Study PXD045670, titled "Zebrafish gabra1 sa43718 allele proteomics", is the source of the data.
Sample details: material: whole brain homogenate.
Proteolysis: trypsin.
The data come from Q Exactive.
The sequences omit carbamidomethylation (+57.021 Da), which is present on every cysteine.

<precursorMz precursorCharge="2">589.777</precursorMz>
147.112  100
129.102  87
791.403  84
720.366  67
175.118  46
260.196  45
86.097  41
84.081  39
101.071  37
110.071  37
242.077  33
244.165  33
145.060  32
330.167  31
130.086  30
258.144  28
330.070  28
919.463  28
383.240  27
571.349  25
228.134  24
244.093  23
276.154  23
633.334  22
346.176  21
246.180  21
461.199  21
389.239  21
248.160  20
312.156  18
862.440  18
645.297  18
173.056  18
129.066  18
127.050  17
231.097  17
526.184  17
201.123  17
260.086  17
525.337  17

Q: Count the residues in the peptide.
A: Residue count: 12.

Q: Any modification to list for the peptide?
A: No, none to report.

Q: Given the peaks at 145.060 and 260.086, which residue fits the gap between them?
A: A difference of 115.026 is observed; it matches aspartate (D), residue mass 115.027.

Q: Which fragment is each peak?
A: 147.11: y1 | 246.18: y2 | 383.24: y3 | 633.33: y5 | 720.37: y6 | 791.40: y7 | 862.44: y8 | 919.46: y9 | 145.06: b2 | 260.09: b3 | 129.10: y1-H2O | 130.09: y1-NH3 | 127.05: b2-H2O | 242.08: b3-H2O | 101.07: int(GA-CO) | 129.07: int(GA) | 173.06: int(DG) | 244.09: int(DGA) | 84.08: Imm-K-NH3 | 110.07: Imm-H

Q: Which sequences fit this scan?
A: GSDGAASSYHVK
Confidence in the match: high, 99%
Alternatives: none found

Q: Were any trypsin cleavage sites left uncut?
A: None were missed.

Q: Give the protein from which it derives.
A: Dynactin subunit 1 (dctn1b, A0A8M9QFT7), residues 345 to 356 (other genes whose proteins hold it: 1).

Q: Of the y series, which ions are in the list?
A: y1, y2, y3, y5, y6, y7, y8 and y9.

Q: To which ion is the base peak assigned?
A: m/z 147.112 is assigned as y1, that is, the last residue (K), charge 1+.